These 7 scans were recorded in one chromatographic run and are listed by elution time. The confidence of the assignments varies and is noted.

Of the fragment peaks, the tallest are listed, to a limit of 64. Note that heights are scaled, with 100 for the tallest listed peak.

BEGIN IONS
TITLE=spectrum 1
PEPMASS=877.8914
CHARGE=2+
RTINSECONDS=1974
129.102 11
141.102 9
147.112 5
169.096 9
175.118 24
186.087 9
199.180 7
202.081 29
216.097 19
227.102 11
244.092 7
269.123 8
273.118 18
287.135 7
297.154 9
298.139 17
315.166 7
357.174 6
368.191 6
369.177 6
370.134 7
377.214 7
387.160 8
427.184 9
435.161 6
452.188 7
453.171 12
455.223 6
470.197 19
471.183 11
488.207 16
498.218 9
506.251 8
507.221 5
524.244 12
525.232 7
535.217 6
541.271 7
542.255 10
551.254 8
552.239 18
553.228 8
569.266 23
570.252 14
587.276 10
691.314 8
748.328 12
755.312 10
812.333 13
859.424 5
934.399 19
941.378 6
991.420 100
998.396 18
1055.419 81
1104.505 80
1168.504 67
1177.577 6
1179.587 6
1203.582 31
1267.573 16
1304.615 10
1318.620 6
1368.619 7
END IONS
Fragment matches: 175.118 [y1] | 755.312 [y6] | 812.333 [y7] | 941.378 [y8] | 998.396 [y9] | 1055.419 [y10] | 1168.504 [y11] | 1267.573 [y12] | 1368.619 [y13] | 202.081 [b2] | 273.118 [b3] | 387.160 [b4] | 488.207 [b5] | 587.276 [b6] | 691.314 [y6-CH4SO] | 934.399 [y9-CH4SO] | 991.420 [y10-CH4SO] | 1104.505 [y11-CH4SO] | 1304.615 [y13-CH4SO] | 370.134 [b4-NH3] | 470.197 [b5-H2O] | 471.183 [b5-NH3] | 569.266 [b6-H2O] | 570.252 [b6-NH3] | 186.087 [internal NA] | 216.097 [internal NT] | 244.092 [internal GGE] | 269.123 [internal ANT-H2O] | 287.135 [internal ANT] | 297.154 [internal NTV-H2O] | 315.166 [internal NTV] | 357.174 [internal IGGE]
Shortlist:
- SNANTVIGGEGGGFM(+15.99)D(+57.02)R, probability 0.70
- none of these, probability 0.30

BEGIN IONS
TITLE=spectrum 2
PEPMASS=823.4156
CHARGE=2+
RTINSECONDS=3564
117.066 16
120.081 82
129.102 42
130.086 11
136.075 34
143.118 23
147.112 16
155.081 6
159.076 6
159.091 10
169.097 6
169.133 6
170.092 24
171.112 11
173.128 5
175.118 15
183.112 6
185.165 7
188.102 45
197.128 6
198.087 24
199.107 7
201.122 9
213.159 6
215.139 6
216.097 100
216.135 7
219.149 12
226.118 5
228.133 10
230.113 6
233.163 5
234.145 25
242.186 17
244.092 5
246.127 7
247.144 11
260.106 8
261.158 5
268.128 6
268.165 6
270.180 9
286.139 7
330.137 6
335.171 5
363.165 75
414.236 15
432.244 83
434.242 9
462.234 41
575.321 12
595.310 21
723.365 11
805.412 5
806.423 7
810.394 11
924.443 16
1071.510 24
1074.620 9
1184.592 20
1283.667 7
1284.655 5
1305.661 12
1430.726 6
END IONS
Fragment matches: 147.112 [y1] | 234.145 [y2] | 432.244 [y4] | 595.310 [y5] | 723.365 [y7] | 810.394 [y8] | 924.443 [y9] | 1071.510 [y10] | 1184.592 [y11] | 1283.667 [y12] | 1430.726 [y13] | 216.097 [b2] | 363.165 [b3] | 462.234 [b4] | 575.321 [b5] | 129.102 [y1-H2O] | 130.086 [y1-NH3] | 216.135 [y2-H2O] | 414.236 [y4-H2O] | 198.087 [b2-H2O] | 117.066 [a1] | 188.102 [a2] | 335.171 [a3] | 434.242 [a4] | 171.112 [internal PT-CO] | 185.165 [internal VL-CO] | 199.107 [internal PT] | 213.159 [internal VL] | 219.149 [internal FV-CO] | 233.163 [internal LF-CO] | 247.144 [internal FV] | 261.158 [internal LF] | 268.128 [internal PTS-H2O] | 286.139 [internal PTS] | 330.137 [internal NSGA] | 120.081 [Imm-F] | 136.075 [Imm-Y]
Shortlist:
- (+57.02)-SAFVLFNSGAYPTSK, probability 0.75
- none of these, probability 0.25

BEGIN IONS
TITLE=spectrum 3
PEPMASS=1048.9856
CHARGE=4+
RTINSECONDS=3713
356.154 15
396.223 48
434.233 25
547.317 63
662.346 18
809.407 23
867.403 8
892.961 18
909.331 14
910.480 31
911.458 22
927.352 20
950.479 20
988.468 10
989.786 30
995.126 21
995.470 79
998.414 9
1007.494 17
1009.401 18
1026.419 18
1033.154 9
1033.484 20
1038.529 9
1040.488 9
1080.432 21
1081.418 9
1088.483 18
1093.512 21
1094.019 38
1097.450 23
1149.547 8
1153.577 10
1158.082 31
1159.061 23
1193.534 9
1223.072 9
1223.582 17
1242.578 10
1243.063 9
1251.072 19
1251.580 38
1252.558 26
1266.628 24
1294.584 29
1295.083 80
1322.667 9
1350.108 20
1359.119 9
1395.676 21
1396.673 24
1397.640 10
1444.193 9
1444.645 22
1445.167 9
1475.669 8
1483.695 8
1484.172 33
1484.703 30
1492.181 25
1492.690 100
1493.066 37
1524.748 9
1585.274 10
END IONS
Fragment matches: 434.233 [y4] | 547.317 [y5] | 662.346 [y6] | 809.407 [y7] | 1266.628 [y11] | 1395.676 [y12] | 1007.494 [y17++] | 1093.512 [y19++] | 1251.072 [y22++] | 1294.584 [y23++] | 1492.181 [y27++] | 995.126 [y27+++] | 927.352 [b9] | 1026.419 [b10] | 1097.450 [b11] | 1149.547 [y20-NH3++] | 1242.578 [y22-NH3++] | 1350.108 [y24-NH3++] | 1483.695 [y27-NH3++] | 356.154 [b5-H2O] | 909.331 [b9-H2O] | 998.414 [a10] | 396.223 [internal PGLQ] | 1094.019 [y19++ isotope] | 1251.580 [y22++ isotope] | 1295.083 [y23++ isotope] | 1396.673 [y12 isotope]
Shortlist:
- GGTTGYD(+57.02)M(+15.99)AVALPGLQSGEEGDDDLFKENNKTFDITTGR, probability 0.20
- (+57.02)-GGTTGYDM(+15.99)AVALPGLQSGEEGDDDLFKENNKTFDITTGR, probability 0.10
- none of these, probability 0.70
Too few site-determining ions to place the modification firmly.

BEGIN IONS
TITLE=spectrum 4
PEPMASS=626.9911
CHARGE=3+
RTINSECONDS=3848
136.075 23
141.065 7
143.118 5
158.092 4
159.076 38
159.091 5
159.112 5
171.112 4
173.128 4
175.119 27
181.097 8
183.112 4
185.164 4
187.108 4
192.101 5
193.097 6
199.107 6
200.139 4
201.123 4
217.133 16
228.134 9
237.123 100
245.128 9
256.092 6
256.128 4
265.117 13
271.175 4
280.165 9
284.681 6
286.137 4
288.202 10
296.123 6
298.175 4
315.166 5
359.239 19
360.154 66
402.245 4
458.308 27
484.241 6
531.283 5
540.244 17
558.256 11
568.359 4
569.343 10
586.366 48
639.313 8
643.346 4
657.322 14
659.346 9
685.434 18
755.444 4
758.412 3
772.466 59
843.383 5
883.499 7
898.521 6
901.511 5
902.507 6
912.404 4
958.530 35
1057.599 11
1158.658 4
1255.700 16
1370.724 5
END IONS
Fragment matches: 175.119 [y1] | 288.202 [y2] | 359.239 [y3] | 458.308 [y4] | 586.366 [y5] | 685.434 [y6] | 772.466 [y7] | 958.530 [y8] | 1057.599 [y9] | 1255.700 [y11] | 1370.724 [y12] | 265.117 [b2] | 158.092 [y1-NH3] | 271.175 [y2-NH3] | 569.343 [y5-NH3] | 755.444 [y7-NH3] | 237.123 [a2] | 143.118 [internal VA-CO] | 159.112 [internal SV-CO] | 171.112 [internal VA] | 173.128 [internal TV-CO] | 181.097 [internal PT-H2O] | 183.112 [internal TV-H2O] | 187.108 [internal SV] | 199.107 [internal PT] | 200.139 [internal VQ-CO] | 201.123 [internal TV] | 217.133 [internal PF-CO] | 228.134 [internal VQ] | 245.128 [internal PF] | 280.165 [internal PTV-H2O] | 286.137 [internal VE(+57.02)] | 298.175 [internal PTV] | 315.166 [internal SVQ] | 360.154 [internal PFD] | 484.241 [internal PTVE(+57.02)] | 558.256 [internal PFDPT] | 657.322 [internal PFDPTV] | 136.075 [Imm-Y]
Shortlist:
- TYPFDPTVE(+57.02)SVQVALR, probability 0.70
- none of these, probability 0.30

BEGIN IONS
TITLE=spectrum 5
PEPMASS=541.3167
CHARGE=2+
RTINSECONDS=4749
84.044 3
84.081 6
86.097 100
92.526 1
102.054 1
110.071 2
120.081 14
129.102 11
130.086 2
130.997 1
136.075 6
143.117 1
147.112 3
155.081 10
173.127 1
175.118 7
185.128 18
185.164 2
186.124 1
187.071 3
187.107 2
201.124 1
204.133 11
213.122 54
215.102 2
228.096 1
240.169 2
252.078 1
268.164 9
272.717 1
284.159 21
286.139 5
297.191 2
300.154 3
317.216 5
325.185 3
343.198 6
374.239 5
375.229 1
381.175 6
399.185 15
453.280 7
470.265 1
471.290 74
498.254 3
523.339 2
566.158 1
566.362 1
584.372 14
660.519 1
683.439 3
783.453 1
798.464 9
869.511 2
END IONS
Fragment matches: 147.112 [y1] | 204.133 [y2] | 317.216 [y3] | 374.239 [y4] | 471.290 [y5] | 584.372 [y6] | 683.439 [y7] | 798.464 [y8] | 869.511 [y9] | 213.122 [b2] | 284.159 [b3] | 399.185 [b4] | 498.254 [b5] | 129.102 [y1-H2O] | 130.086 [y1-NH3] | 186.124 [y2-H2O] | 187.107 [y2-NH3] | 381.175 [b4-H2O] | 185.128 [a2] | 155.081 [internal PG] | 187.071 [internal AD] | 215.102 [internal DV] | 268.164 [internal IPG] | 286.139 [internal ADV] | 300.154 [internal LAD] | 325.185 [internal PGLG] | 84.081 [Imm-K-NH3] | 86.097 [Imm-L/I]
Shortlist:
- (+27.99)-ALADVIPGLGK, probability 0.90
Molecular formula: C49H84N12O15 | Monoisotopic mass: 1080.6179 Da | Backbone bonds with an ion: 9 of 10 | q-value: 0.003 | Order taken from the database: A1-L2

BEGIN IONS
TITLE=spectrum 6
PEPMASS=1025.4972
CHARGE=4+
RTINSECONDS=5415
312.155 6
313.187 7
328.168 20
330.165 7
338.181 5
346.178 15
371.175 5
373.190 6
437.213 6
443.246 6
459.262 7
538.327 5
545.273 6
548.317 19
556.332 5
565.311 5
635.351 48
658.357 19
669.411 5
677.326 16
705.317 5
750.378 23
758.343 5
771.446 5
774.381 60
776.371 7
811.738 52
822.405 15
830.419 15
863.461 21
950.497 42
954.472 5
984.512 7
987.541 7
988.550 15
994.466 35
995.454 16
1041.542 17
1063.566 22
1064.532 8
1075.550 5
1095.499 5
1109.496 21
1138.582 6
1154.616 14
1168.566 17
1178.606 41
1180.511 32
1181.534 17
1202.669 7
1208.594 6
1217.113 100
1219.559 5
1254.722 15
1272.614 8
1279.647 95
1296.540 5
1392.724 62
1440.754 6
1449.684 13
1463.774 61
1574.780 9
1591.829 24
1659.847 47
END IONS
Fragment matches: 437.213 [y3] | 565.311 [y4] | 822.405 [y6] | 994.466 [y8] | 1109.496 [y9] | 1180.511 [y10] | 1449.684 [y13] | 1659.847 [y15] | 830.419 [y15++] | 1168.566 [y21++] | 1217.113 [y22++] | 811.738 [y22+++] | 705.317 [b7] | 776.371 [b8] | 677.326 [y5-NH3] | 1208.594 [y22-NH3++] | 1272.614 [y23-NH3++] | 1392.724 [y26-H2O++] | 758.343 [b8-H2O]
Shortlist:
- TSVATNMAFENELGAQPPLGFFDPLGLVADGDQEKFDR with an M+2 precursor, probability 0.65
- TSVATNMAFEDELGAQPPLGFFDPLGLVADGDQEKFDR with an M+1 precursor, probability 0.20
- TSVATNMAFEN(+0.98)ELGAQPPLGFFDPLGLVADGDQEKFDR with an M+1 precursor, probability 0.05

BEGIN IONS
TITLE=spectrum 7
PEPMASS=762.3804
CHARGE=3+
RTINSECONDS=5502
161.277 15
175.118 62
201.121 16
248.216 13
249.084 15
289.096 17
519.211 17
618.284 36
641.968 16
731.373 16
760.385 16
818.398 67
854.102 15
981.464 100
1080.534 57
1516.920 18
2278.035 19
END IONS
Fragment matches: 175.118 [y1] | 519.211 [y4] | 618.284 [y5] | 731.373 [y6] | 818.398 [y7] | 981.464 [y8] | 1080.534 [y9] | 201.121 [internal SL] | 289.096 [internal C(+57.02)Q]
Shortlist:
- FTNTQVIC(+57.02)QIVYSLVD(+57.02)GDR, probability 0.20
- FTNTQVIC(+57.02)QIVYSLVDGD(+57.02)R, probability 0.20
- none of these, probability 0.60
Too few site-determining ions to place the modification firmly.

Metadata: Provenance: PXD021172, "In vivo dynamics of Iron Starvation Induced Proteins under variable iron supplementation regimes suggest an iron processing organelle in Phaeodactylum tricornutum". Biological source: Phaeodactylum tricornutum. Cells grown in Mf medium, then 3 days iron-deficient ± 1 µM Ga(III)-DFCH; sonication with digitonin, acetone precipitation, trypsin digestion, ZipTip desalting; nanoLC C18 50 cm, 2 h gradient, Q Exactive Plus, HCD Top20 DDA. The sample: material: cells. Enzyme: trypsin. The instrument was Q Exactive Plus.